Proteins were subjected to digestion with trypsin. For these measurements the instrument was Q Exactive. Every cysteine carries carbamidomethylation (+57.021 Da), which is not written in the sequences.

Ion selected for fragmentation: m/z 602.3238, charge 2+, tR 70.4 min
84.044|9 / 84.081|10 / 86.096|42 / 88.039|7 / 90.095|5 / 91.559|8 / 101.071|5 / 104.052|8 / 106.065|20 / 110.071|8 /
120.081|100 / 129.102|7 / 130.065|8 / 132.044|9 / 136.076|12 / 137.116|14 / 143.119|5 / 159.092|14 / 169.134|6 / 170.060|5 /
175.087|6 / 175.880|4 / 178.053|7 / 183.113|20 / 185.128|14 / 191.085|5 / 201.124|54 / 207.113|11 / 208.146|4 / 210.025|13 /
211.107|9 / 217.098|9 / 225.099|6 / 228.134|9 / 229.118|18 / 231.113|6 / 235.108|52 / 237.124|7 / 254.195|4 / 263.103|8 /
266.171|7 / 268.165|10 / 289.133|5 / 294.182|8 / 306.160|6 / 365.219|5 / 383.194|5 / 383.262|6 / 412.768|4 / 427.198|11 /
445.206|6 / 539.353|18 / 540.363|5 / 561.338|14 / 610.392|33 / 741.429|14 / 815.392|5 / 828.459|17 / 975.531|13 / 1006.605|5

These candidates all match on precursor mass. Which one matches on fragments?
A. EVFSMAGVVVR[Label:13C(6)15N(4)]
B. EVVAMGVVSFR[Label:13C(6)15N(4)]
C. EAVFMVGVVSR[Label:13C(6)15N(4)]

A, sequence EVFSMAGVVVR[Label:13C(6)15N(4)]. Count of matched b and y ions: 8 for A, 3 for B and 1 for C.

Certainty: 99%
Assigned peaks:
mz,ion
120.081,Imm-F
201.124,a2
235.108,FS internal
610.392,y6
539.353,y5
229.118,b2
828.459,y8
185.128,y1
741.429,y7
975.531,y9
207.113,FS-CO internal
84.044,Imm-E-H2O
217.098,FS-H2O internal
228.134,AGV internal
211.107,b2-H2O
104.052,Imm-M
383.262,y3
445.206,b4-H2O